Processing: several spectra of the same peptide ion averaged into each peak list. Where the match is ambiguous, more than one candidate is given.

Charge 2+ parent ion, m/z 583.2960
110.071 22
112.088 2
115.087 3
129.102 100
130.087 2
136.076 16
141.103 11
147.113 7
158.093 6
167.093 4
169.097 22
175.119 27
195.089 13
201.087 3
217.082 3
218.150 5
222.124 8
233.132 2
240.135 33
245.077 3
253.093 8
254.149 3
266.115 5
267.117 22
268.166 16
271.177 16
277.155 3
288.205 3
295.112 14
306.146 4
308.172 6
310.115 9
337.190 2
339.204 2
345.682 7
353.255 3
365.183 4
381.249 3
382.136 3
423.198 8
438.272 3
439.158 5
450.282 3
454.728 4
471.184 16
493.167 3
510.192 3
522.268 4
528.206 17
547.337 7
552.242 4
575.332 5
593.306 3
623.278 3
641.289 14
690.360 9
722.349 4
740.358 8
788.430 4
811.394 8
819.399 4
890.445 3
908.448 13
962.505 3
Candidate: EKPAVLGHDEA
Confidence: 0.99
Next best: none found
Modified residues: none; Monoisotopic mass: 1164.5775 Da; Explained intensity: 37%; Bond coverage: 6 of 10; From protein: Peptidoglycan-associated lipoprotein (pal, P0A912); Position in protein: 151-161; Residues whose order the peaks leave open: E1-K2, H8-A11
Marked peaks:
mz,ion
110.071,H immonium
201.087,y2-H2O
240.135,b2-H2O
254.149,b5-H2O++
268.166,internal-PAV
308.172,internal-LGH
310.115,internal-GHD
337.190,b3-H2O
339.204,b7-H2O++
381.249,internal-PAVL
382.136,internal-HDE
423.198,internal-LGHD
438.272,internal-PAVLG
439.158,internal-GHDE
454.728,y9++
471.184,y4
510.192,y5-H2O
528.206,y5
575.332,internal-PAVLGH
623.278,y6-H2O
641.289,y6
722.349,y7-H2O
740.358,y7
811.394,y8
890.445,y9-H2O
908.448,y9

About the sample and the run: Sample origin: Escherichia coli. Fragmentation = HCD.